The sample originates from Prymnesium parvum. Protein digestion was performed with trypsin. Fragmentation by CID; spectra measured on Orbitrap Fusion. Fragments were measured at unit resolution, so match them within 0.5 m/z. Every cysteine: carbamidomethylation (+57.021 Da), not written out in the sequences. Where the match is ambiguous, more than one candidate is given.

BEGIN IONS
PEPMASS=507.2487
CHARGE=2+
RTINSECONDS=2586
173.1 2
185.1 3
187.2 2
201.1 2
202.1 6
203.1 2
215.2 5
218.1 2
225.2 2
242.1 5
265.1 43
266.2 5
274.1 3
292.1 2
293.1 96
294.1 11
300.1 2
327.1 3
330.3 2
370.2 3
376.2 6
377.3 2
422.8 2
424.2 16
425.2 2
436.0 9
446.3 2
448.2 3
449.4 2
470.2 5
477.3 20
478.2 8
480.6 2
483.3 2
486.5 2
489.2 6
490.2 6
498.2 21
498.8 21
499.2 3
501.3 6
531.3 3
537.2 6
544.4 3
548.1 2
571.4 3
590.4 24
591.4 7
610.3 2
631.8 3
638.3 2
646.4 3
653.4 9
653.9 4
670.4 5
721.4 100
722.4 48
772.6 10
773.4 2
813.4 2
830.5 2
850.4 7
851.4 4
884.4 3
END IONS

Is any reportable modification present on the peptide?
No.

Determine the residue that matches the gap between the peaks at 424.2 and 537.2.
The residue mass of leucine or isoleucine (L/I) is 113.1, which matches the gap of 113.0.

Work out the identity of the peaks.
218.1  y2
265.1  a2
293.1  b2
376.2  y4
377.3  y4 iso1
424.2  b3
425.2  b3 iso1
477.3  y5
478.2  y5 iso1
498.2  precursor-H2O 2+
537.2  b4
590.4  y6
591.4  y6 iso1
638.3  b5
721.4  y7
722.4  y7 iso1

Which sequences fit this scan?
YEMITSAAK
P(correct): 99%

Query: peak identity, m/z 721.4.
Ion: y7. m/z: 721.4. Corresponds to the last 7 residues (MITSAAK), charge 1+.

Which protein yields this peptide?
RRM domain-containing protein (AB1Y20_012607, A0AB34IL42), residues 516 to 524.

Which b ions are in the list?
b2, b3, b4 and b5.

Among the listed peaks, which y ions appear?
y2, y4, y5, y6 and y7.